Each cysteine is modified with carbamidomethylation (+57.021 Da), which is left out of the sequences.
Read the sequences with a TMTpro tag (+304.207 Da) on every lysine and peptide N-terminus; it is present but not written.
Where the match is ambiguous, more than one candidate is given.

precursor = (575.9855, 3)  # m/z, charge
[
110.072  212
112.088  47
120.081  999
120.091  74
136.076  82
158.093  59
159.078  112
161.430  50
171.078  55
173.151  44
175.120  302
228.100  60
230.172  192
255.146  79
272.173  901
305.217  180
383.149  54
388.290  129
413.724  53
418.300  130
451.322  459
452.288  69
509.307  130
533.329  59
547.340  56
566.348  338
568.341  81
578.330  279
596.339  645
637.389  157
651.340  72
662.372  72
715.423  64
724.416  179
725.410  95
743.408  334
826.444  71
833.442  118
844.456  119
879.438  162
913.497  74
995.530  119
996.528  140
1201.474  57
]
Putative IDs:
1. FGSFTSASADK - high
Molecular formula: C65[13C]14H122N14[15N]4O24
Calculated mass: 1724.9230 Da
Intensity explained: 53%
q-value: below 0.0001
Source protein: Anaphase-promoting complex subunit 4 (Anapc4, Q91W96)
Position in protein: 620-630
Precursor neutral mass: 1724.935 Da
Order taken from the database: S6-A7
Ion assignments:
[
110.072  212 none
112.088  47 none
120.081  999 immonium F
120.091  74 none
136.076  82 none
158.093  59 none
159.078  112 int(SA)
161.430  50 none
171.078  55 none
173.151  44 none
175.120  302 none
228.100  60 none
230.172  192 none
255.146  79 none
272.173  901 none
305.217  180 cleaved tag
383.149  54 none
388.290  129 none
413.724  53 none
418.300  130 none
451.322  459 y1
452.288  69 b1
509.307  130 b2
533.329  59 none
547.340  56 none
566.348  338 y2
568.341  81 a3
578.330  279 b3-H2O
596.339  645 b3
637.389  157 y3
651.340  72 none
662.372  72 none
715.423  64 none
724.416  179 y4
725.410  95 none
743.408  334 b4
826.444  71 b5-H2O
833.442  118 none
844.456  119 b5
879.438  162 none
913.497  74 none
995.530  119 none
996.528  140 none
1201.474  57 none
]

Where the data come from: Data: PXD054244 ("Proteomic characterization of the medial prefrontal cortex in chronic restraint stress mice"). Material from Mus musculus was analysed. Sample conditions: material: medial prefrontal cortex. Digestion enzyme: trypsin. Tandem mass spectra were obtained on Orbitrap Fusion Lumos.